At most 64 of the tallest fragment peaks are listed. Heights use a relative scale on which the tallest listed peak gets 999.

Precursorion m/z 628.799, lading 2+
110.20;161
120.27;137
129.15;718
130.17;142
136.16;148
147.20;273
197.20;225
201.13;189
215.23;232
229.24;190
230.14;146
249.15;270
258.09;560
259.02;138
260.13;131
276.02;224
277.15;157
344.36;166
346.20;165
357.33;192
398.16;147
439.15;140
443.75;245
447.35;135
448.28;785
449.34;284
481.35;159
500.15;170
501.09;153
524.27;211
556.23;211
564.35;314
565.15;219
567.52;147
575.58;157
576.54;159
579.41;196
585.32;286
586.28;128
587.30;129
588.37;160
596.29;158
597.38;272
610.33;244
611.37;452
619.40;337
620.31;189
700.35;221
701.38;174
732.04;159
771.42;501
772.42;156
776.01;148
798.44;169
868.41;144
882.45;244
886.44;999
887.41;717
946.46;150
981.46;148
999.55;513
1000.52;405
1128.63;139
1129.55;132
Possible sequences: {"GAELDADHPGFK": "confident, 99%"}
Elemental formula: C55H81N15O19 | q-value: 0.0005 | From protein: Phenylalanine-4-hydroxylase (PAH, P00439) | Position in protein: 139-150 | Stretches of unproven order: G1-A2, P9-F11
Peak annotations: y8 = 886.44, y4 = 448.28, b2 or y1-H2O = 129.15, y8 M+1 = 887.41, b3 = 258.09, y9 = 999.55, y7 = 771.42, y9 M+1 = 1000.52, parent-H2O^2+ = 619.40, y5 = 585.32, y4 M+1 = 449.34, y1 = 147.20, y8^2+ = 443.75, y6 = 700.35, Imm-H = 110.20, y7 M+1 = 772.42, y9-H2O = 981.46, y8-H2O = 868.41, y10 = 1128.63, y5 M+1 = 586.28

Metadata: The biological material was derived from Homo sapiens. Digestion was done with trypsin. Spectra were recorded on Orbitrap Fusion using HCD fragmentation. MS2 resolution: low (0.5 m/z tolerance).